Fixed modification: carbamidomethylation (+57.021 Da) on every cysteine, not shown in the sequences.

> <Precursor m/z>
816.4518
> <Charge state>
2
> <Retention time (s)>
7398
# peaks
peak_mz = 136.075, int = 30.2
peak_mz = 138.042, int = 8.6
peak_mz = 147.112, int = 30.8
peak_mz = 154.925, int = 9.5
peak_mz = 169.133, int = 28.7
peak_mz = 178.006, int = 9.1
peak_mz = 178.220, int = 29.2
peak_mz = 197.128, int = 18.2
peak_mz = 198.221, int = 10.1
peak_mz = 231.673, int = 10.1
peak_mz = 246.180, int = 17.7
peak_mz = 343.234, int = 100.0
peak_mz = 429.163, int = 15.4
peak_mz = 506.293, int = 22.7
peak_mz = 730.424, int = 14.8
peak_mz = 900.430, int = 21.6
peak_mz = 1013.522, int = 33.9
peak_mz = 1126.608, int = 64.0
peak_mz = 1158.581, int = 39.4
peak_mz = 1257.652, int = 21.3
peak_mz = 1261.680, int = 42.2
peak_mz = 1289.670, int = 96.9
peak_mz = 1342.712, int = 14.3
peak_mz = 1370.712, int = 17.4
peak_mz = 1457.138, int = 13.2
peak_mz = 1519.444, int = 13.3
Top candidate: GLTERDVELLYPVK, fairly confident, 90%
Mods: none | Monoisotopic mass: 1630.8930 Da | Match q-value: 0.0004 | Protein: Epoxide hydrolase 1 (EPHX1, P07099) | Location: 273-286 | Precursor neutral mass: 1630.889 Da | Termini: one end was not made by the enzyme | Residues the ladder does not order: G1-E8
Ions assigned: 136.075: imm Y; 147.112: y1; 169.133: int. PV-CO; 197.128: int. PV; 246.180: y2; 343.234: y3; 506.293: y4; 900.430: b8; 1013.522: b9; 1126.608: b10; 1261.680: a11; 1289.670: b11

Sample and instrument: Sample from Homo sapiens. Conditions of this sample: material: retinal pigment epithelium, organelle-enriched fraction; clinical group: no AMD (Minnesota Grading System stage 1). Protein digestion was performed with trypsin. The instrument used was Orbitrap Fusion Lumos.